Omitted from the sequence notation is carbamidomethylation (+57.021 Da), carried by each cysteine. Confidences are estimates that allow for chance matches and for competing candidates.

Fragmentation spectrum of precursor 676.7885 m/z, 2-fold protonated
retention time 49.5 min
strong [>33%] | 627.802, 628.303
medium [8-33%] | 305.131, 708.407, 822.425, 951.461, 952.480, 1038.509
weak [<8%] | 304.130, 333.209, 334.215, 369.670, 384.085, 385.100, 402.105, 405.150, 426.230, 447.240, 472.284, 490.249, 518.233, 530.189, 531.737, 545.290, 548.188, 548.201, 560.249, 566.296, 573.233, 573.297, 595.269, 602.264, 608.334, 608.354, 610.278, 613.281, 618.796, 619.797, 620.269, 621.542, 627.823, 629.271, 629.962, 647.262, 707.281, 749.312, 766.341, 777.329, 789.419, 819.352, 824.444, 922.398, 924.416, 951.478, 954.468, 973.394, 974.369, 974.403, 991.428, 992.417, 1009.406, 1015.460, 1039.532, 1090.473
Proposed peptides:
#1 S(+79.97)FSEDVFQSVK (confidence 0.99)
Modified residues: phosphorylation on S1
Formula: C57H86N13O23P
Mass error: -5.4 ppm
Cleavages seen: 5 of 10
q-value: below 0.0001
Organism: Homo sapiens
Order not shown by the fragments: S1-F2, D5-V6, F7-Q8, S9-K11
Peak annotations: 628.303 prec-98^2+ iso1, 627.802 prec-98^2+, 1038.509 y(9), 822.425 y(7), 608.334 y(5), 951.478 y(8), 647.262 b(6)-98, 402.105 b(3), 548.201 b(5)-98, 304.130 b(3)-98, 1009.406 b(9)-98, 922.398 b(8)-98, 333.209 y(3)

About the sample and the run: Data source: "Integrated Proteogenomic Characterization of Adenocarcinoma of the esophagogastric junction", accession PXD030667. The sample is from Homo sapiens. Protease used: trypsin. MS/MS acquired on autoflex.